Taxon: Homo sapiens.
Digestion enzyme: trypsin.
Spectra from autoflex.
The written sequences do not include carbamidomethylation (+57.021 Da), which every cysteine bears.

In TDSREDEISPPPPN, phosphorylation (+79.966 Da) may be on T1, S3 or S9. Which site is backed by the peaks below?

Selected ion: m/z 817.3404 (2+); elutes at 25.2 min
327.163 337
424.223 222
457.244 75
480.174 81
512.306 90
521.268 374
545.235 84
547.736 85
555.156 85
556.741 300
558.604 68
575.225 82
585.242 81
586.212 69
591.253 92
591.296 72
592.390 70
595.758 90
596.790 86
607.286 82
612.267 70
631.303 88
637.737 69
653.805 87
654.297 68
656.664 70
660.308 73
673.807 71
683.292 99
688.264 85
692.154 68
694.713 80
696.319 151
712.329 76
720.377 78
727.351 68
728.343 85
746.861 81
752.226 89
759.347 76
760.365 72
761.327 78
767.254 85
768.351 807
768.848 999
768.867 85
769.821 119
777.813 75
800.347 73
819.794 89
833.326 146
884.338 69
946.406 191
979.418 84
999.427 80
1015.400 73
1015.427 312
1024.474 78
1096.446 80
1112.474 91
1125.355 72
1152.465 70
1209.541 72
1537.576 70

The modification must be on S9, not on S3, to fit y6 at 688.264, b7 at 833.326 and b8 at 946.406. S9, not T1, is consistent with y6 at 688.264, b7 at 833.326 and b8 at 946.406. Position of the modification: S9. Written out: TDSREDEIS(ph)PPPPN.

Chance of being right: 0.99
Fragment assignments: 327.163 [y3]; 424.223 [y4]; 521.268 [y5]; 556.741 [b10-98^2]; 653.805 [b12-98^2]; 660.308 [y12-98^2]; 688.264 [y6]; 768.351 [p-98^2]; 768.848 [p-98^2 iso1]; 833.326 [b7]; 946.406 [b8]; 1015.427 [b9-98]; 1112.474 [b10-98]; 1209.541 [b11-98]